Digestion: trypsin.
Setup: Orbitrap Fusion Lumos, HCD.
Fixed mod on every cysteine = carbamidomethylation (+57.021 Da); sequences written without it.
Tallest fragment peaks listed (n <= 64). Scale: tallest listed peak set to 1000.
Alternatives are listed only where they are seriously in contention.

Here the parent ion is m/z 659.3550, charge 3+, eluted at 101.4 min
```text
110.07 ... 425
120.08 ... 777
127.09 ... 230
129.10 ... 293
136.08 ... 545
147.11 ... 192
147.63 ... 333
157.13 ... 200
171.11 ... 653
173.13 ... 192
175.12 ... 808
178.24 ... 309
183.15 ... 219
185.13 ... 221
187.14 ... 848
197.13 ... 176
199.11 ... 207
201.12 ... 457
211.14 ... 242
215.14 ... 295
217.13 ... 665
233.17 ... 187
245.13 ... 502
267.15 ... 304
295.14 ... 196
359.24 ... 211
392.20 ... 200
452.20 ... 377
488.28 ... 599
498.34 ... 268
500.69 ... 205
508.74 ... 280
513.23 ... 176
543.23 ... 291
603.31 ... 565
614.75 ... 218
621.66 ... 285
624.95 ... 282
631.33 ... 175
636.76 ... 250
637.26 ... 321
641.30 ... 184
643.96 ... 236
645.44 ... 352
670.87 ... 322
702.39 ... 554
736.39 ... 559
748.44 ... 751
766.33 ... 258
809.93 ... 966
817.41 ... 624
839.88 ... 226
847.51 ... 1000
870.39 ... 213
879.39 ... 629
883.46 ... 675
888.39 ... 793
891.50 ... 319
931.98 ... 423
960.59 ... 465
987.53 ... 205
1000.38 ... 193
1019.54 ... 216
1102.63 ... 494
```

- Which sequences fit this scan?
  IPFFMGGEHLVSYPLIR (0.99)

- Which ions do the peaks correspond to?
  847.51 → y7
809.93 → y14(2+)
175.12 → y1
120.08 → immonium F
748.44 → y6
883.46 → y15(2+)
879.39 → b8
736.39 → y13(2+)
136.08 → immonium Y
960.59 → y8
110.07 → immonium H
931.98 → y16(2+)
670.87 → y12(2+)
621.66 → y16(3+)
508.74 → b9(2+)
498.34 → y4
211.14 → b2
183.15 → a2
392.20 → internal PFF